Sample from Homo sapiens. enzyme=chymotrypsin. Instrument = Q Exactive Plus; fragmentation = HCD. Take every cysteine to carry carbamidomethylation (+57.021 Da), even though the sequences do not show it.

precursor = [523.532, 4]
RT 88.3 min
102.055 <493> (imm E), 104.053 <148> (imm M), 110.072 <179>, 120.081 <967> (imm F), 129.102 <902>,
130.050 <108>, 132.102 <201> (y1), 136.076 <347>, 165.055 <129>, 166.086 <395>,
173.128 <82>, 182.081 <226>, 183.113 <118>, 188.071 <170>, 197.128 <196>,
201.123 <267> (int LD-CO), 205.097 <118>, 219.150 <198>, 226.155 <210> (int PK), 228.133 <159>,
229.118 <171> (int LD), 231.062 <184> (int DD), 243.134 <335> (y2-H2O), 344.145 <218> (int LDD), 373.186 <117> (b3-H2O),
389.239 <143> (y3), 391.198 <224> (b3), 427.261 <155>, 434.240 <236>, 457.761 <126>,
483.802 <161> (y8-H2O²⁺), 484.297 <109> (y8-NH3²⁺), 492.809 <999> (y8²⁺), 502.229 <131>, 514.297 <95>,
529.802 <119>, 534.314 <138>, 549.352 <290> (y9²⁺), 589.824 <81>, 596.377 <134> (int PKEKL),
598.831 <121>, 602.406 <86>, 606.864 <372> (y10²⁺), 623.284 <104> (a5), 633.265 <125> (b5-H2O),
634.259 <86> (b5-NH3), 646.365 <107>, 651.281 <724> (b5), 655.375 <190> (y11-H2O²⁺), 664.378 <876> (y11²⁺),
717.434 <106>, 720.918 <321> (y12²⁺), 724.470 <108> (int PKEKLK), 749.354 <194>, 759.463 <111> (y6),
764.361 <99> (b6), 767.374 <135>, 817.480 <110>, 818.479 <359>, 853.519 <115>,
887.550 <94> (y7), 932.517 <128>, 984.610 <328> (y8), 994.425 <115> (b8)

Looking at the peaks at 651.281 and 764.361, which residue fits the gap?
The gap is 113.080, which matches leucine or isoleucine (L/I), residue mass 113.084.

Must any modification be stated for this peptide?
None.

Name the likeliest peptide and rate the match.
KFDMELDDLPKEKLKEL
Assignment confidence: near certain